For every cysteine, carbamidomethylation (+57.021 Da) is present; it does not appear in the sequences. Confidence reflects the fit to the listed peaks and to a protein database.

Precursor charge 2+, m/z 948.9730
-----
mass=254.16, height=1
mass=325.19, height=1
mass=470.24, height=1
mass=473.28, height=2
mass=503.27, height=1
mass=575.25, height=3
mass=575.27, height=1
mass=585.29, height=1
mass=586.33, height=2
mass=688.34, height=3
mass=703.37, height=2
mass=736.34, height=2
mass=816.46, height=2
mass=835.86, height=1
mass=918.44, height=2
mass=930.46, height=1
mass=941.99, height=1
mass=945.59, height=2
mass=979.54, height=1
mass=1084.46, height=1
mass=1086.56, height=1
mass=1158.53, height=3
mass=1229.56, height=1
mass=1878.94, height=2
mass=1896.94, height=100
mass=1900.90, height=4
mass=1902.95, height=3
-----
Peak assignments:
* 473.28 = y4
* 575.25 = b5
* 585.29 = y5-NH3
* 688.34 = b6
* 703.37 = y6
* 816.46 = y7
* 918.44 = b8
* 979.54 = y8
* 1896.94 = precursor
Rank 1: KMAEDLTEYLTEQGIR
Estimated confidence: probable
Chemical formula: C81H133N21O29S
Theoretical neutral mass: 1895.9299 Da
Precursor mass error: +0.8 ppm
Cleavages seen: 6 of 15
Source protein: UvrABC system protein B (uvrB, A0A0H3CCA9)
Location: 503-518
Organism: Caulobacter vibrioides
Precursor neutral mass: 1895.931 Da
Residues whose order the peaks leave open: K1-D5, T7-E8, T11-E12, Q13-R16

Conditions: The sample material stems from Caulobacter vibrioides NA1000. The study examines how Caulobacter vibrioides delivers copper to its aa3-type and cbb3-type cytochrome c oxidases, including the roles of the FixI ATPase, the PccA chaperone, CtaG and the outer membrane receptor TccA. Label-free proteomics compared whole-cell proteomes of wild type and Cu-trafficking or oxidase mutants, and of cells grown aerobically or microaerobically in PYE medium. The protease here was trypsin. The peptides were measured on timsTOF Pro.